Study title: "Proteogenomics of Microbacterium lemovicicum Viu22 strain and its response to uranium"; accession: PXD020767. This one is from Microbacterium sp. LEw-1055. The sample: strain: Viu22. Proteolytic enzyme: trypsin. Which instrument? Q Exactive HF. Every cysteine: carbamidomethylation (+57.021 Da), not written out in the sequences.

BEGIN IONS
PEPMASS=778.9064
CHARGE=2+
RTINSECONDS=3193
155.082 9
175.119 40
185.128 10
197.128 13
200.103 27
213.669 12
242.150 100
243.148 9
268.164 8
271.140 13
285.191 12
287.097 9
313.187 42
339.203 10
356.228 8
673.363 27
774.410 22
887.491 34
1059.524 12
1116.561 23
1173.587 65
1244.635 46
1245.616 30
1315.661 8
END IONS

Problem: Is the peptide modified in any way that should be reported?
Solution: The answer is no.

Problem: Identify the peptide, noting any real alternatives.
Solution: GALAAGGGDLTAAEQVR
Match confidence: 0.99
Other possibilities: -

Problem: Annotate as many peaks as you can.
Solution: [(175.119, "y1"), (185.128, "internal AL"), (200.103, "internal AAG"), (242.150, "b3"), (285.191, "a4"), (287.097, "internal GGGD"), (313.187, "b4"), (673.363, "y6"), (774.410, "y7"), (887.491, "y8"), (1116.561, "y11"), (1173.587, "y12"), (1315.661, "y14")]

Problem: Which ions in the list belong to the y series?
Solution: y1, y6, y7, y8, y11, y12 and y14.

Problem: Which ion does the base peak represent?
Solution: The ion b3 gives the peak at m/z 242.150; it corresponds to the first 3 residues (GAL), charge 1+.